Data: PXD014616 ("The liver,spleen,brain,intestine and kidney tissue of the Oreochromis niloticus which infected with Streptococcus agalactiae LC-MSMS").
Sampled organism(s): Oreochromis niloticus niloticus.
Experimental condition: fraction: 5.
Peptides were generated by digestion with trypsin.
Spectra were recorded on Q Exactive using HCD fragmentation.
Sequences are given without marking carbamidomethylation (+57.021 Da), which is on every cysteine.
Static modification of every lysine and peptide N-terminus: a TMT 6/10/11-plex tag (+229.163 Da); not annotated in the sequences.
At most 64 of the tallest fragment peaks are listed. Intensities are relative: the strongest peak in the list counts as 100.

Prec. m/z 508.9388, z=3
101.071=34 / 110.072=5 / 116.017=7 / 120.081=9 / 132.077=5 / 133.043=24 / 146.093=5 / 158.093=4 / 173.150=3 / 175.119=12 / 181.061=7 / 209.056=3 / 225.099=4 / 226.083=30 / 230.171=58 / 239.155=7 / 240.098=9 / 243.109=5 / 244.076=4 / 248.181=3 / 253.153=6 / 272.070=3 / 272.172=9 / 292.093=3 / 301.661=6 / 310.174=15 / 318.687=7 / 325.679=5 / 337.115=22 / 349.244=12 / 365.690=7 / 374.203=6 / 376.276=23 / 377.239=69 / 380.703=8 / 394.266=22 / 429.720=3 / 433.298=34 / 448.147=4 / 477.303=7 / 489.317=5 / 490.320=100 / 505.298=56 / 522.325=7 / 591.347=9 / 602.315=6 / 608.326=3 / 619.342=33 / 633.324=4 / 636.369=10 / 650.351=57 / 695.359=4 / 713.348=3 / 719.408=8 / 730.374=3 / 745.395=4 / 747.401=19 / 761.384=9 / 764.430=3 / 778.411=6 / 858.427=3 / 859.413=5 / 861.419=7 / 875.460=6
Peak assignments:
376.28 y1+
433.30 y2+
490.32 y3+
650.35 y4+
325.68 y4++
778.41 y5+
377.24 b1+
505.30 b2+
619.34 b3+
747.40 b4+
875.46 b5+
633.32 y4-NH3+
761.38 y5-NH3+
602.32 b3-NH3+
730.37 b4-NH3+
858.43 b5-NH3+
349.24 a1+
477.30 a2+
591.35 a3+
719.41 a4+
243.11 internal QN
101.07 Q immonium
120.08 F immonium
133.04 C(cam) immonium
230.17 intact tag
Leading candidate: FQNQQCGGK - 0.99
Calculated monoisotopic mass: 1523.7920 Da; Precursor error: +1.7 ppm; Share of listed intensity explained: 68%; Protein: Integrin beta (LOC100703476, A0A669EFI1); Residues: 558-566; Taxon: Oreochromis niloticus; Observed mass: 1523.795 Da; Stretches of unproven order: none